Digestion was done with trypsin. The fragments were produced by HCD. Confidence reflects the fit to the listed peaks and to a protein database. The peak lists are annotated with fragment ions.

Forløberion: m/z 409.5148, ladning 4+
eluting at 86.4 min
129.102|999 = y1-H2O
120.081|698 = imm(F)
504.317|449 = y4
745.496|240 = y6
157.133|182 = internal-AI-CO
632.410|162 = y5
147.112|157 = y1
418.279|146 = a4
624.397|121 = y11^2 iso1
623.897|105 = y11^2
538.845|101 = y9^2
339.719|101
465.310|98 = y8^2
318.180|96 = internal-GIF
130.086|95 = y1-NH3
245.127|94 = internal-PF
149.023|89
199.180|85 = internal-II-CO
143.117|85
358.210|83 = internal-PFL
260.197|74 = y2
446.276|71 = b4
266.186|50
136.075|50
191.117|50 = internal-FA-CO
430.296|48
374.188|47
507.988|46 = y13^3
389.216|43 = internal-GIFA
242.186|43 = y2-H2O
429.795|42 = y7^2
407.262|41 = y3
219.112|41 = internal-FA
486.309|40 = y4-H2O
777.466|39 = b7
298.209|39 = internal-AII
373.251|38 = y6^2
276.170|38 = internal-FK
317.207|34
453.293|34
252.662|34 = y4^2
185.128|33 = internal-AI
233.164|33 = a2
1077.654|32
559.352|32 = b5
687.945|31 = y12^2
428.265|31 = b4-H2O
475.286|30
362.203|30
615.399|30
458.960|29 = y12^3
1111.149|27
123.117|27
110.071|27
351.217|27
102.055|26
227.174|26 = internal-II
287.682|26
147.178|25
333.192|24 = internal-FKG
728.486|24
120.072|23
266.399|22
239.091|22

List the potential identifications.
IFKGIFAIIKPFLK
Estimated probability: 99%

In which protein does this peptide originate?
Alpha-tocopherol transfer protein-like (TTPAL, Q9BTX7), residues 231 to 244.